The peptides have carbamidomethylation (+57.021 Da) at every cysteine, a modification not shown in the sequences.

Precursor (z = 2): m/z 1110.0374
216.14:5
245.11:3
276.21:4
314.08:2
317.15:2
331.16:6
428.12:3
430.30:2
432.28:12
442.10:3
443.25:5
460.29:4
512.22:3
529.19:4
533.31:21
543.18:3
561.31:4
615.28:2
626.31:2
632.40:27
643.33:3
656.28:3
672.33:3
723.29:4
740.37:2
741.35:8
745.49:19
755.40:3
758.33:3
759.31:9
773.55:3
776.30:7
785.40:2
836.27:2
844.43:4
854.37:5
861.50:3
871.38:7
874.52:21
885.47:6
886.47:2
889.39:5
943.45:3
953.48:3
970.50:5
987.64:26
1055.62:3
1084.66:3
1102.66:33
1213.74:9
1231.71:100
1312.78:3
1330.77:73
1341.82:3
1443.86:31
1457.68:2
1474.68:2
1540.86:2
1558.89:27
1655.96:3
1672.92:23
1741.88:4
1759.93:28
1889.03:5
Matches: {"SQDESNDLVEDLEIVTGVTR": "confident, 99%"}
Precursor mass error: +0.1 ppm | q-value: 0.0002
Identified fragments: b_2 = 216.14, y_2 = 276.21, b_3-17 = 314.08, b_3 = 331.16, y_4 = 432.28, b_4-18 = 442.10, b_4-17 = 443.25, b_4 = 460.29, b_5-18 = 529.19, y_5 = 533.31, y_6 = 632.40, b_6-18 = 643.33, y_7 = 745.49, b_7-18 = 758.33, b_7-17 = 759.31, b_7 = 776.30, a_8 = 861.50, b_8-18 = 871.38, y_8 = 874.52, b_8 = 889.39, y_9 = 987.64, y_10-18 = 1084.66, y_10 = 1102.66, y_11-18 = 1213.74, y_11 = 1231.71, y_12-18 = 1312.78, y_12 = 1330.77, y_13 = 1443.86, b_13-17 = 1457.68, b_13 = 1474.68, y_14-18 = 1540.86, y_14 = 1558.89, y_15-17 = 1655.96, y_15 = 1672.92, y_16-18 = 1741.88, y_16 = 1759.93, y_17 = 1889.03

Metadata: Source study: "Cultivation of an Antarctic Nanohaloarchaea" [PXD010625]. The protease here was trypsin. MS used: Orbitrap Fusion Lumos. Expect fragment mass errors of up to 0.5 m/z.